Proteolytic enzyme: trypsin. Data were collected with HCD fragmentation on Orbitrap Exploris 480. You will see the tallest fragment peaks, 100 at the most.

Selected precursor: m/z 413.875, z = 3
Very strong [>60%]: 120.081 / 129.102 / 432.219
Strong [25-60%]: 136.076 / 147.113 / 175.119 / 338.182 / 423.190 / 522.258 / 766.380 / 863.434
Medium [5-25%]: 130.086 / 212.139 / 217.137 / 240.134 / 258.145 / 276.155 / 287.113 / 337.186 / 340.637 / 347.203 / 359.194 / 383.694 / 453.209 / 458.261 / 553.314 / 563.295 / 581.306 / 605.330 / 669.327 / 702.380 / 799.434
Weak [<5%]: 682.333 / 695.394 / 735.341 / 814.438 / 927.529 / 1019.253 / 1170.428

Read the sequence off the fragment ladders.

Precursor neutral mass is 1238.603 Da (m/z 413.875, charge state 3+).

y ladder (C-terminus first), start = water + proton (19.018):
y1 147.113: +128.095 = K
y2 276.155: +129.042 = E
y3 423.190: +147.035 = M(+15.99)
y4 522.258: +99.068 = V
y5 669.327: +147.069 = F
y6 766.380: +97.053 = P
y7 863.434: +97.054 = P
Intact peptide (MH+) less the final y ion: 376.18 = a stretch that the mass alone does not identify

What the steps support is [376.18]PPFVM(ox)EK; they leave the rest open.

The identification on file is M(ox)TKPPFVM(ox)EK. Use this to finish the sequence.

- M(ox)TK: calculated 376.178, observed 376.18
Whole peptide: calculated 1238.604 Da, measured 1238.603.

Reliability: almost certain, 99%
Annotated peaks:
| m/z | ion |
|---|---|
| 147.113 | y1 |
| 276.155 | y2 |
| 423.190 | y3 |
| 522.258 | y4 |
| 669.327 | y5 |
| 766.380 | y6 |
| 383.694 | y6++ |
| 863.434 | y7 |
| 432.219 | y7++ |
| 129.102 | y1-H2O |
| 130.086 | y1-NH3 |
| 258.145 | y2-H2O |
| 359.194 | y3-CH4SO |
| 458.261 | y4-CH4SO |
| 605.330 | y5-CH4SO |
| 702.380 | y6-CH4SO |
| 799.434 | y7-CH4SO |
| 927.529 | y8-CH4SO |
| 120.081 | imm F |